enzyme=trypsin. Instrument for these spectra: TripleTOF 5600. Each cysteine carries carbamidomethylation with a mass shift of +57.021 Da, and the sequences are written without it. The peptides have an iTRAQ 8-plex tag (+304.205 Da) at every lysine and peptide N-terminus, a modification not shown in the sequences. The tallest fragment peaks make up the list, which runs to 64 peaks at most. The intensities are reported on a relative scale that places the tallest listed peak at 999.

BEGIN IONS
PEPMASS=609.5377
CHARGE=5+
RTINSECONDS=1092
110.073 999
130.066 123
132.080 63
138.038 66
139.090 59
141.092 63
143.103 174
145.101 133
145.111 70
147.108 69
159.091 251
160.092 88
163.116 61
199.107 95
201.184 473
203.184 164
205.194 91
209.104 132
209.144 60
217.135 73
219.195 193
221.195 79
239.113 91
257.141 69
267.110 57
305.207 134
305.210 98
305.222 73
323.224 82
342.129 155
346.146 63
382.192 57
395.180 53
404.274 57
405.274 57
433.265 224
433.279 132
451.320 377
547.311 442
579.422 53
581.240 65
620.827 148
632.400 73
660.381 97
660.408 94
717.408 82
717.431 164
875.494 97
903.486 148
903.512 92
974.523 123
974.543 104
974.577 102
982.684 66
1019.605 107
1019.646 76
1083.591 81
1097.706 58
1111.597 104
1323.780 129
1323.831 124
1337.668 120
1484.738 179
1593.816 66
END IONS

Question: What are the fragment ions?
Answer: 451.320 y1, 982.684 y3, 1097.706 y4, 1323.831 y6, 433.265 b1, 547.311 b2, 660.408 b3, 717.431 b4, 903.486 b5, 974.543 b6, 1111.597 b7, 620.827 b8 2+, 1337.668 b9, 1484.738 b10, 405.274 a1, 632.400 a3, 209.104 internal AH, 239.113 internal HE-CO, 267.110 internal HE, 342.129 internal PED, 395.180 internal WAH, 110.073 imm H, 159.091 imm W, 305.210 intact tag

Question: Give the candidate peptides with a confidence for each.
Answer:
1) QNLGWAHEPFHVPEDVKK (almost certain)